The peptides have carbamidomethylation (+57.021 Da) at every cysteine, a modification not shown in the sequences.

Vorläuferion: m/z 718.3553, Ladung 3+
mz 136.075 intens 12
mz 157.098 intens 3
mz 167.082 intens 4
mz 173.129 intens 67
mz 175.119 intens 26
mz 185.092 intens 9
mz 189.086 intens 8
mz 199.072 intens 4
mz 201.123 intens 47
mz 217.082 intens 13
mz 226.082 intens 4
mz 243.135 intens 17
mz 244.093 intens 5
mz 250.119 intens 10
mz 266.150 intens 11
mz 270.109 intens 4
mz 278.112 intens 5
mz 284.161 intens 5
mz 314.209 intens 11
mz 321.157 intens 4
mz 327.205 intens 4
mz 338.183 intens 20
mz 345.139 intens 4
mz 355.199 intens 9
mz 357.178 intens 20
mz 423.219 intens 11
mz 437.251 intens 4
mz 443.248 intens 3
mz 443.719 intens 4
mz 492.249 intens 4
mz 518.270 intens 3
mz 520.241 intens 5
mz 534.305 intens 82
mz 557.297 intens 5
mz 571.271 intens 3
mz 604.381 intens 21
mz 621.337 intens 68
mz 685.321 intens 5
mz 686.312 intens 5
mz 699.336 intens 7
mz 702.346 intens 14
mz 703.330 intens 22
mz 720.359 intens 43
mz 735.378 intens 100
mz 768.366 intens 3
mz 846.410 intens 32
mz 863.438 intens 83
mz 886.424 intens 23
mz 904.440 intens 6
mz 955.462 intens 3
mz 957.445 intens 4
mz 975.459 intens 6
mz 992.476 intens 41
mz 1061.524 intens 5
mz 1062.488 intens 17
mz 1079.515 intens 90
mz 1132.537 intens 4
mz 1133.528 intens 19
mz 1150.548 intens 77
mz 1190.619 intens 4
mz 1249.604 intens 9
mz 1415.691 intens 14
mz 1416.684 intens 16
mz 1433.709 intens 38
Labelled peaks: 175.12 -> y_1 +R, 338.18 -> y_2 +Y, 437.25 -> y_3 +V, 534.31 -> y_4 +P, 621.34 -> y_5 +S, 735.38 -> y_6 +N, 863.44 -> y_7 +Q, 992.48 -> y_8 +E, 1079.52 -> y_9 +S, 1150.55 -> y_10 +A, 1249.60 -> y_11 +V, 1433.71 -> y_13 +PS, 201.12 -> b_2 +TV, 314.21 -> b_3 +L, 443.25 -> b_4 +E, 557.30 -> b_5 +N, 720.36 -> b_6 +Y, 904.44 -> b_8 +PS, 321.16 -> y_2-17, 846.41 -> y_7-17, 423.22 -> y_7-18^2, 975.46 -> y_8-17, 1062.49 -> y_9-17, 1132.54 -> y_10-18, 1133.53 -> y_10-17, 1415.69 -> y_13-18, 1416.68 -> y_13-17, 702.35 -> b_6-18, 703.33 -> b_6-17, 886.42 -> b_8-18, 173.13 -> a_2, 157.10 -> int PS-28, 167.08 -> int PS-18, 185.09 -> int PS, 189.09 -> int SE-28, 199.07 -> int SE-18, 217.08 -> int SE, 226.08 -> int EN-18, 243.14 -> int LE, 244.09 -> int EN, 250.12 -> int NY-28, 266.15 -> int PSV-18, 278.11 -> int NY, 284.16 -> int PSV, 345.14 -> int SEQ, 355.20 -> int PSVA, 357.18 -> int LEN, 520.24 -> int LENY, 571.27 -> int PSVASE, 136.08 -> Y immonium
Ranked matches:
* TVLENYPSVASEQNSPVYR, probability 99%
Elemental formula: C94H145N25O33 | Mass error: +0.2 ppm | Cleavages seen: 16 of 18 | Neutral mass: 2152.044 Da | Stretches of unproven order: T1-V2, P7-S8

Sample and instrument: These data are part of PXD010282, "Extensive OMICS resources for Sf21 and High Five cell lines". Species in the dataset: Spodoptera frugiperda and Trichoplusia ni. Sample conditions: strain: High Five; material: cells; extract: tryptic peptides, high pH reversed-phase prefractionated; method: MaxQuant Andromeda peak list, HCD FTMS. Proteins were cut into peptides with trypsin. Where isotope peaks gave a fragment's charge, it was converted to its singly charged m/z.